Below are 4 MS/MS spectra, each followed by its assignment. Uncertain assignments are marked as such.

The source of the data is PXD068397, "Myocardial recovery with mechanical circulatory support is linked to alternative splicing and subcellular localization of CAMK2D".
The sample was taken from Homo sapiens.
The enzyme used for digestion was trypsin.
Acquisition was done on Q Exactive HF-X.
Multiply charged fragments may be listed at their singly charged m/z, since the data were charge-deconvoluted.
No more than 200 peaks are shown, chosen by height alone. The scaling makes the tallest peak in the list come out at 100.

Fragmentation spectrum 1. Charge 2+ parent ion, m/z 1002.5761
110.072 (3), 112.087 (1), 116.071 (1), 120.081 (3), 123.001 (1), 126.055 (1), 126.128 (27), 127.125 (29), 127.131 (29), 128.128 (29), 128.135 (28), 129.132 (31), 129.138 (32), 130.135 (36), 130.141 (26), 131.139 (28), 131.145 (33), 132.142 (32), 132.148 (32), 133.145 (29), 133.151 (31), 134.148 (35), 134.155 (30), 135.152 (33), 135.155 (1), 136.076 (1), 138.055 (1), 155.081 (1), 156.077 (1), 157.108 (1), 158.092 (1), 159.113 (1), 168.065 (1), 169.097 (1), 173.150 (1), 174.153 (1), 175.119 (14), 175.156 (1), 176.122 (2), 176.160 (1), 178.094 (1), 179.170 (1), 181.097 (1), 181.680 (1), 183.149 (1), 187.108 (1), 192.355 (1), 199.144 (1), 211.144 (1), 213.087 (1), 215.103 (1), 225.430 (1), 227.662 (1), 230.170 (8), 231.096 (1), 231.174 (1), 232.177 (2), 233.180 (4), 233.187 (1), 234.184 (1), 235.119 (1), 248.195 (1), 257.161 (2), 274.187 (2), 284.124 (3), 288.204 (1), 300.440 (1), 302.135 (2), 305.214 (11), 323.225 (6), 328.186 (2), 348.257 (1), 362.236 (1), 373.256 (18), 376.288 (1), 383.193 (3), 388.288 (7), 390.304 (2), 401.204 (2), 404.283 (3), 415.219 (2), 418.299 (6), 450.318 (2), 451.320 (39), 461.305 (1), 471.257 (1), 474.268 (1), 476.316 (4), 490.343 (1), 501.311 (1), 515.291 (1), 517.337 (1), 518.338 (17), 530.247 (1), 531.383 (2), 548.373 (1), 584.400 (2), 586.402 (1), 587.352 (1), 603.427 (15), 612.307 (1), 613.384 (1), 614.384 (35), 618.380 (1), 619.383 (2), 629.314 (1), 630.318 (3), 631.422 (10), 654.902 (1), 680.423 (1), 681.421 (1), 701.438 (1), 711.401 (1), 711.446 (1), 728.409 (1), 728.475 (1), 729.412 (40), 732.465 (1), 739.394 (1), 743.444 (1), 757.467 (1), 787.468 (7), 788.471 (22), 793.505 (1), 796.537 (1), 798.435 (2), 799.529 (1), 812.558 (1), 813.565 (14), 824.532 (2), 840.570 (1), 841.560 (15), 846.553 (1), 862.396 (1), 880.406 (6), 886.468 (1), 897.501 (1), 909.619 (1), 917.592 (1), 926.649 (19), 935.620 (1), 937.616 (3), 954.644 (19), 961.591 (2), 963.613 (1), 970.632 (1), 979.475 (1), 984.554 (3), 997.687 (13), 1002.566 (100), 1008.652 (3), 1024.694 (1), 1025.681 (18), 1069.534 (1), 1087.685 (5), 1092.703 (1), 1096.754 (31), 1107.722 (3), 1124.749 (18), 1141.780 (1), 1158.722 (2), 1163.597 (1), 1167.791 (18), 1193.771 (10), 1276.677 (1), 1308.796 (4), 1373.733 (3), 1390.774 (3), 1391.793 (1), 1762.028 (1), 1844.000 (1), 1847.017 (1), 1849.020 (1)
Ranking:
- [+304.2071]-GRLPLLAVC[+47.9847]DYK[+304.2071] [low]
Fragment assignments: 729.41 = y_3, 451.32 = y_1, 130.14 = tag reporter, 134.15 = tag reporter, 614.38 = y_2, 135.15 = tag reporter, 131.15 = tag reporter, 132.15 = tag reporter, 132.14 = tag reporter, 129.14 = tag reporter, 129.13 = tag reporter, 1096.75 = a_8, 133.15 = tag reporter, 134.16 = tag reporter, 127.13 = tag reporter, 133.15 = tag reporter, 127.13 = tag reporter, 128.13 = tag reporter, 131.14 = tag reporter, 128.14 = tag reporter, 126.13 = tag reporter, 130.14 = tag reporter, 926.65 = a_6, 954.64 = b_6, 1124.75 = b_8, 1025.68 = b_7, 518.34 = b_2, 603.43 = a_3, 841.56 = b_5, 813.57 = a_5, 997.69 = a_7, 305.21 = intact tag, 631.42 = b_3, 880.41 = y_4, 1107.72 = b_8-NH3, 937.62 = b_6-NH3, 1008.65 = b_7-NH3, 1390.77 = b_10, 1373.73 = y_9, 824.53 = b_5-NH3, 711.40 = y_3-H2O, 501.31 = b_2-NH3, 362.24 = b_1, 862.40 = y_4-H2O, 136.08 = immonium Y, 490.34 = a_2, 112.09 = immonium R-NH3, 979.48 = y_5, 728.48 = b_4, 711.45 = b_4-NH3, 1163.60 = y_7, 1276.68 = y_8, 211.14 = internal LP, 183.15 = internal LP-CO, 135.16 = tag reporter

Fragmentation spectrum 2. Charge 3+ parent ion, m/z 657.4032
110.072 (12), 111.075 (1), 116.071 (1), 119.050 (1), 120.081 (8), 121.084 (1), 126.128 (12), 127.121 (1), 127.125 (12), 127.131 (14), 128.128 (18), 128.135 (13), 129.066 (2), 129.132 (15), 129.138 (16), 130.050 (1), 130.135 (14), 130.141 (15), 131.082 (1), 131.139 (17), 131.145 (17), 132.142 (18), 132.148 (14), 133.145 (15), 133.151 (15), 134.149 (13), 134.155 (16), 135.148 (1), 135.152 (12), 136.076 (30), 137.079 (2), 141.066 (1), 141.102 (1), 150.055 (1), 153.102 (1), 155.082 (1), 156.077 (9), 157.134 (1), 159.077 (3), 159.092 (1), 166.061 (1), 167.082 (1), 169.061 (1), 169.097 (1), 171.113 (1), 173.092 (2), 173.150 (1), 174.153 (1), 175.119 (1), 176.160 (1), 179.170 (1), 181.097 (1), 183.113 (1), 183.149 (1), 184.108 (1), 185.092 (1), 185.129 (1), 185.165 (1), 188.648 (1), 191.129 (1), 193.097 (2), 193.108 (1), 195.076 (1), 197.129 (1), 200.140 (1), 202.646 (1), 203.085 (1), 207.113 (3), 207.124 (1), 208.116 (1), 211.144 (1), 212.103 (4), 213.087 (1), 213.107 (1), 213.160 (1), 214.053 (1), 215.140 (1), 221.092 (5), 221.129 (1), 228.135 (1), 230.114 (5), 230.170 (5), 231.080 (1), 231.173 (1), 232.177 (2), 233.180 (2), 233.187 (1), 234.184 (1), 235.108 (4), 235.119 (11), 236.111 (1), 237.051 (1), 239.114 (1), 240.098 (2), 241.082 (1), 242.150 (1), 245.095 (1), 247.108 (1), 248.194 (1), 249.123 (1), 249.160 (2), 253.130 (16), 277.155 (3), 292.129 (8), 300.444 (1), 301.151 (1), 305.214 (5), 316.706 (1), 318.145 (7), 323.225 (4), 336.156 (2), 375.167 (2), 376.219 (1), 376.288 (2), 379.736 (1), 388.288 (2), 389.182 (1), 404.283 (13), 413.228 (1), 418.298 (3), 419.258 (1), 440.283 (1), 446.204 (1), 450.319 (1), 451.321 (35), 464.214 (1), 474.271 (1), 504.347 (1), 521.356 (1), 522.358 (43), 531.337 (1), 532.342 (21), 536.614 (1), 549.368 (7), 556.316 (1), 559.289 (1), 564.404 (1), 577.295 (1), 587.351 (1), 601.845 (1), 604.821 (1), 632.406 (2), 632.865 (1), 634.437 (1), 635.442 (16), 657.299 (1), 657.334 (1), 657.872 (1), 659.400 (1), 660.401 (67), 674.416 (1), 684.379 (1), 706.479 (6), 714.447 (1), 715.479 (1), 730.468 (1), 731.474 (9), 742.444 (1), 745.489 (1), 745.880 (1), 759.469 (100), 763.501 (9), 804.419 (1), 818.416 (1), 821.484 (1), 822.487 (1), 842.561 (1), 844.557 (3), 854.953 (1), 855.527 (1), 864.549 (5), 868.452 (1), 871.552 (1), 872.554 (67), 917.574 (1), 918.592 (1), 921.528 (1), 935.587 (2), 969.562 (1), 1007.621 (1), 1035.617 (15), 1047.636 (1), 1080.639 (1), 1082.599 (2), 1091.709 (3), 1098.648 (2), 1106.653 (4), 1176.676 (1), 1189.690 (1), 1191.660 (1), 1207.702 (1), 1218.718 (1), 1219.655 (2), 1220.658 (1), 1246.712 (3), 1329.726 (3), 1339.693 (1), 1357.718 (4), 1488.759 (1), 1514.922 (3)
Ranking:
- [+304.2071]-VQQVIYATGALAK[+304.2071] [very high]
Error: +1.0 ppm | Backbone bonds with an ion: 12 of 12 | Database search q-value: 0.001 | Species: Homo sapiens
Fragment assignments: 759.47 = b_4, 872.55 = b_5, 660.40 = b_3, 522.36 = y_2, 451.32 = y_1, 136.08 = immonium Y, 532.34 = b_2, 128.13 = tag reporter, 132.14 = tag reporter, 131.15 = tag reporter, 131.14 = tag reporter, 134.16 = tag reporter, 129.14 = tag reporter, 635.44 = y_3, 130.14 = tag reporter, 133.15 = tag reporter, 133.15 = tag reporter, 1035.62 = b_6, 129.13 = tag reporter, 127.13 = tag reporter, 132.15 = tag reporter, 130.14 = tag reporter, 134.15 = tag reporter, 404.28 = b_1, 128.14 = tag reporter, 135.15 = tag reporter, 126.13 = tag reporter, 127.13 = tag reporter, 763.50 = y_5, 731.47 = a_4, 318.15 = internal YAT-H2O, 706.48 = y_4, 864.55 = y_6, 230.11 = internal ATG, 305.21 = intact tag, 1106.65 = b_7, 212.10 = internal ATG-H2O, 235.11 = internal YA, 159.08 = internal TG, 207.11 = internal YA-CO, 844.56 = a_5, 277.16 = internal IY, 1246.71 = b_9-H2O, 249.16 = internal IY-CO, 935.59 = y_7, 129.07 = internal GA, 632.41 = a_3, 137.08 = immonium Y isotope, 336.16 = internal YAT, 1098.65 = y_8, 173.09 = internal AT, 376.29 = a_1, 301.15 = internal ATGA, 157.13 = internal AL-CO, 1189.69 = b_8-H2O, 185.13 = internal AL, 917.57 = y_7-H2O, 242.15 = internal GAL, 200.14 = internal QV-CO, 1080.64 = y_8-H2O, 855.53 = b_5-NH3, 1207.70 = b_8, 155.08 = internal AT-H2O, 742.44 = b_4-NH3, 1007.62 = a_6, 213.16 = internal VI, 504.35 = a_2, 185.17 = internal VI-CO, 228.14 = internal QV, 208.12 = internal YA-CO isotope, 135.15 = tag reporter, 127.12 = tag reporter, 236.11 = internal YA isotope, 141.07 = internal TG-H2O, 213.11 = internal ATG-H2O isotope, 131.08 = internal TG-CO

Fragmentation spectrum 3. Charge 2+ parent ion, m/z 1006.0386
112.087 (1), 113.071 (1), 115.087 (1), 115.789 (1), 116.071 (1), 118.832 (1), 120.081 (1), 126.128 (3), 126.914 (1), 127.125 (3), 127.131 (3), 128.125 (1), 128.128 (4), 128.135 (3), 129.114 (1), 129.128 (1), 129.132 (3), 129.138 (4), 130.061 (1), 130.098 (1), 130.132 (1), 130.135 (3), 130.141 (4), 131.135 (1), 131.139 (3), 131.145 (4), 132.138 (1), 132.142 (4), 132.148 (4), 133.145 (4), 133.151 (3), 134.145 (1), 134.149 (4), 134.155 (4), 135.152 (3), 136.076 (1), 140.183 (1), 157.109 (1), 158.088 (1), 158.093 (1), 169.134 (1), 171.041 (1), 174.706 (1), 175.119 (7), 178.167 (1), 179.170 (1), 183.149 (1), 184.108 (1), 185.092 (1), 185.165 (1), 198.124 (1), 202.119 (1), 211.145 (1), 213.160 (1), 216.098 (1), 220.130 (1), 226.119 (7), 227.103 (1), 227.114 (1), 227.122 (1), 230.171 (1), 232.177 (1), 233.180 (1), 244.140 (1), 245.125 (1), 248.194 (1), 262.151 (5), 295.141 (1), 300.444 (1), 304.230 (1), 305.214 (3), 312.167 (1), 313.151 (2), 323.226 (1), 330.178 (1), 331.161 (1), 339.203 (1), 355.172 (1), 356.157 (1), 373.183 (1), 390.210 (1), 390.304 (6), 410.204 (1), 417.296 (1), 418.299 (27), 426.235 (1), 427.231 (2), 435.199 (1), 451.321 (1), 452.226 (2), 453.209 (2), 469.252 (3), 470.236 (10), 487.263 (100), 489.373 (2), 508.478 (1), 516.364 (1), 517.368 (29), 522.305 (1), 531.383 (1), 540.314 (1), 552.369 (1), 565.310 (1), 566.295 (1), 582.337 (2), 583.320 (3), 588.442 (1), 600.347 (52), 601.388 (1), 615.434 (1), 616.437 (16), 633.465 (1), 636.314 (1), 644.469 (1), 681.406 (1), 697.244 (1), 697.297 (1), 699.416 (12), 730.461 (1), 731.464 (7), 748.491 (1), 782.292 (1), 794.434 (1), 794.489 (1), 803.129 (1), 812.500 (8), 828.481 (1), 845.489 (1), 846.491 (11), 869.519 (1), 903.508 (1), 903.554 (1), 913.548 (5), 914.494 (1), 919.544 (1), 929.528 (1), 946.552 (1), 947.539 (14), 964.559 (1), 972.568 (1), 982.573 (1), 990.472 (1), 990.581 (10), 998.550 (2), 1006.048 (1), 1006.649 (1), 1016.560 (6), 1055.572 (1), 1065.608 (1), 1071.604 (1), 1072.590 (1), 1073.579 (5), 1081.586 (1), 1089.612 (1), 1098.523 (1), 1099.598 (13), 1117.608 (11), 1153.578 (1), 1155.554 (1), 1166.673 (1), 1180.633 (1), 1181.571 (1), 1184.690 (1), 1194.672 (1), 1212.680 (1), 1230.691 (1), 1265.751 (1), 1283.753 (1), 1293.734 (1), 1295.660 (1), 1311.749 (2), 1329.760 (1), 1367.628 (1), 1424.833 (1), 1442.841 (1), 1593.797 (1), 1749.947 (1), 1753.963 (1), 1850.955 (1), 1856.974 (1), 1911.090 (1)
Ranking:
- [+304.2071]-LVVDDTC[+47.9847]TLVIPQSR [low]
Fragment assignments: 487.26 = y_4, 600.35 = y_5, 517.37 = b_2, 418.30 = b_1, 616.44 = b_3, 947.54 = b_6, 699.42 = y_6, 846.49 = b_5, 470.24 = y_4-NH3, 812.50 = y_7, 731.46 = b_4, 175.12 = y_1, 226.12 = internal PQ, 390.30 = a_1, 913.55 = y_8, 262.15 = y_2, 133.15 = tag reporter, 131.15 = tag reporter, 128.13 = tag reporter, 129.14 = tag reporter, 132.15 = tag reporter, 134.15 = tag reporter, 132.14 = tag reporter, 130.14 = tag reporter, 134.16 = tag reporter, 130.14 = tag reporter, 305.21 = intact tag, 126.13 = tag reporter, 135.15 = tag reporter, 469.25 = y_4-H2O, 131.14 = tag reporter, 133.15 = tag reporter, 127.13 = tag reporter, 127.13 = tag reporter, 128.14 = tag reporter, 583.32 = y_5-NH3, 129.13 = tag reporter, 489.37 = a_2, 582.34 = y_5-H2O, 313.15 = internal PQS, 929.53 = b_6-H2O, 390.21 = y_3, 373.18 = y_3-NH3, 198.12 = internal PQ-CO, 158.09 = y_1-NH3, 919.54 = a_6, 588.44 = a_3, 112.09 = immonium R-NH3, 1181.57 = b_8-H2O, 339.20 = internal IPQ, 245.13 = y_2-NH3, 157.11 = y_1-H2O, 211.15 = internal IP, 244.14 = y_2-H2O, 426.24 = internal IPQS, 295.14 = internal PQS-H2O, 828.48 = b_5-H2O, 183.15 = internal IP-CO, 227.12 = internal PQ isotope, 128.13 = tag reporter, 681.41 = y_6-H2O, 132.14 = tag reporter, 134.15 = tag reporter, 131.14 = tag reporter, 129.13 = tag reporter, 216.10 = internal QS, 1098.52 = b_7, 129.11 = immonium R, 213.16 = internal LV, 794.49 = y_7-H2O, 130.13 = tag reporter, 185.17 = internal LV-CO

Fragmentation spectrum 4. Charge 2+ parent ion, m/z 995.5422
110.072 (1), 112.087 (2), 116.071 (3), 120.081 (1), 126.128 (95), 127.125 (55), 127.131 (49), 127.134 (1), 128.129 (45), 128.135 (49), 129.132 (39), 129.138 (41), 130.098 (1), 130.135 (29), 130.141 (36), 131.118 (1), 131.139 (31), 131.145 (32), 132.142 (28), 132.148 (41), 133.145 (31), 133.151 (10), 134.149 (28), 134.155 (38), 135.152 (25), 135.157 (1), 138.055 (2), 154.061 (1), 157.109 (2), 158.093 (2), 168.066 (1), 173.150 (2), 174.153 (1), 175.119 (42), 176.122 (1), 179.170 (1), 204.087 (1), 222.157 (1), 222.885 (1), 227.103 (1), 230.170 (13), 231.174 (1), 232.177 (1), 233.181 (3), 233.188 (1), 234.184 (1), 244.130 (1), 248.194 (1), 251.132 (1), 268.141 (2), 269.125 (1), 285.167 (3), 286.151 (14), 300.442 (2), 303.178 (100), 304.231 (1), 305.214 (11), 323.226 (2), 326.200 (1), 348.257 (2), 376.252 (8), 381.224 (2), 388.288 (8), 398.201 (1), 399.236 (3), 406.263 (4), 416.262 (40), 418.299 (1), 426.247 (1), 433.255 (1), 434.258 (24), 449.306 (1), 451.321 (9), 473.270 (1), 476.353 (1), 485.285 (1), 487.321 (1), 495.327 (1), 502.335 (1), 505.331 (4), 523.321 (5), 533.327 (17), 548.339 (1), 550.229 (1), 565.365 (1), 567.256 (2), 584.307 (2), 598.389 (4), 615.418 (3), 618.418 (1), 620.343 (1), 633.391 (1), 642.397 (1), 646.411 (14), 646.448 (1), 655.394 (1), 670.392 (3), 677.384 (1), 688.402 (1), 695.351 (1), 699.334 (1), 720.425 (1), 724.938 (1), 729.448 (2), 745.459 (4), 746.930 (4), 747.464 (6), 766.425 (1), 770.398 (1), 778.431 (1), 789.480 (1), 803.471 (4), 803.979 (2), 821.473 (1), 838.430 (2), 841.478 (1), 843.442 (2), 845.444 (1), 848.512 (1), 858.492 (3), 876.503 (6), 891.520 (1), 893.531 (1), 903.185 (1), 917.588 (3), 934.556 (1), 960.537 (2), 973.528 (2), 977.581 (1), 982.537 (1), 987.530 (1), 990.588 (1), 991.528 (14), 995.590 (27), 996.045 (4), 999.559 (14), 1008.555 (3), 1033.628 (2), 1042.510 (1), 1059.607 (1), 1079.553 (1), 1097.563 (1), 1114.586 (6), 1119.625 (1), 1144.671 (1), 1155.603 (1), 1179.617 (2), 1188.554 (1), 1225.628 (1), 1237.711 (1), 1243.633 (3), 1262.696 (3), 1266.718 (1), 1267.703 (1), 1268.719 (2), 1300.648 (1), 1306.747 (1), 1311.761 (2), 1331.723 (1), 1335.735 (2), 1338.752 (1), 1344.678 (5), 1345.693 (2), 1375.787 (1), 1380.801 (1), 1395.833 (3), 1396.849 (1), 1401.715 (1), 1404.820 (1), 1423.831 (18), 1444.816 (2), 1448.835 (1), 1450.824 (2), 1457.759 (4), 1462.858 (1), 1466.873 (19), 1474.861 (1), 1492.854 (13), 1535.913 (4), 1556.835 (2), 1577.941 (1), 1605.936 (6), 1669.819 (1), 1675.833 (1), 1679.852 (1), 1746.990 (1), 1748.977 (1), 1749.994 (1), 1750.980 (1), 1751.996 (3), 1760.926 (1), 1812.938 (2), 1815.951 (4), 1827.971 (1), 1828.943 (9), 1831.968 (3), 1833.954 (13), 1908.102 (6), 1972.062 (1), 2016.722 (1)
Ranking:
- [+304.2071]-EVLTEDK[+304.2071]C[+47.9847]LQR [low]
Fragment assignments: 303.18 = y_2, 126.13 = tag reporter, 127.13 = tag reporter, 127.13 = tag reporter, 128.14 = tag reporter, 128.13 = tag reporter, 175.12 = y_1, 132.15 = tag reporter, 129.14 = tag reporter, 416.26 = y_3, 129.13 = tag reporter, 134.16 = tag reporter, 130.14 = tag reporter, 131.15 = tag reporter, 133.15 = tag reporter, 131.14 = tag reporter, 130.14 = tag reporter, 132.14 = tag reporter, 134.15 = tag reporter, 135.15 = tag reporter, 434.26 = b_1, 1423.83 = b_7, 533.33 = b_2, 991.53 = b_6, 999.56 = y_5, 646.41 = b_3, 286.15 = y_2-NH3, 305.21 = intact tag, 133.15 = tag reporter, 747.46 = b_4, 876.50 = b_5, 1114.59 = y_6, 1344.68 = y_8, 1457.76 = y_9, 505.33 = a_2, 406.26 = a_1, 285.17 = y_2-H2O, 399.24 = y_3-NH3, 1243.63 = y_7, 858.49 = b_5-H2O, 1395.83 = a_7, 729.45 = b_4-H2O, 1556.84 = y_10, 567.26 = y_4, 158.09 = y_1-NH3, 157.11 = y_1-H2O, 112.09 = immonium R-NH3, 1345.69 = y_8 isotope, 584.31 = internal K[+304.2071]C[+47.9847], 778.43 = internal TEDK[+304.2071], 618.42 = a_3, 548.34 = internal DK[+304.2071], 1225.63 = y_7-H2O, 550.23 = y_4-NH3, 848.51 = a_5, 176.12 = y_1 isotope, 982.54 = y_5-NH3, 699.33 = internal DK[+304.2071]C[+47.9847], 770.40 = y_10-NH3++, 1097.56 = y_6-NH3, 677.38 = internal EDK[+304.2071], 127.13 = tag reporter, 135.16 = tag reporter